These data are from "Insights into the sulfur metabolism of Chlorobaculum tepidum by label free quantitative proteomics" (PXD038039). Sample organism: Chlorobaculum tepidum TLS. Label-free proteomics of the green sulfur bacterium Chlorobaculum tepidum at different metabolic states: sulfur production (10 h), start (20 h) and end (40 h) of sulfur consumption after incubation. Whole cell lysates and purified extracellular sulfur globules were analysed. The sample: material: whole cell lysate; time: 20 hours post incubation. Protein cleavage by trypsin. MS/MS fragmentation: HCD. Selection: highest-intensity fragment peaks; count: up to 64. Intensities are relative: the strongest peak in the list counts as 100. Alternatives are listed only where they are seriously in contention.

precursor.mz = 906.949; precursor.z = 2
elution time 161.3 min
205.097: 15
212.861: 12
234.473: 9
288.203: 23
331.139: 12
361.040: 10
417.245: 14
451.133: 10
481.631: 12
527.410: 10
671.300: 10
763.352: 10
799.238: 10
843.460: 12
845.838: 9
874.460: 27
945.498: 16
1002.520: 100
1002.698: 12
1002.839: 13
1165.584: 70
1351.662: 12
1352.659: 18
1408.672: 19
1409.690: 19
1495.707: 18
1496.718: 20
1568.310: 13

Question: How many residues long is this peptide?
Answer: Residue count: 17.

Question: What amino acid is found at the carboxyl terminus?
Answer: Arginine (R).

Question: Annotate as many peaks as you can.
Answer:
y2 288.203
y3 417.245
y8 874.460
y9 945.498
y10 1002.520
y11 1165.584
y12 1351.662
y13 1408.672
y14 1495.707
b2 205.097
internal-SGW 331.139
y12+i 1352.659
y14+i 1496.718

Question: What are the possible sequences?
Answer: FGISGWYGAGSALEELR (secure)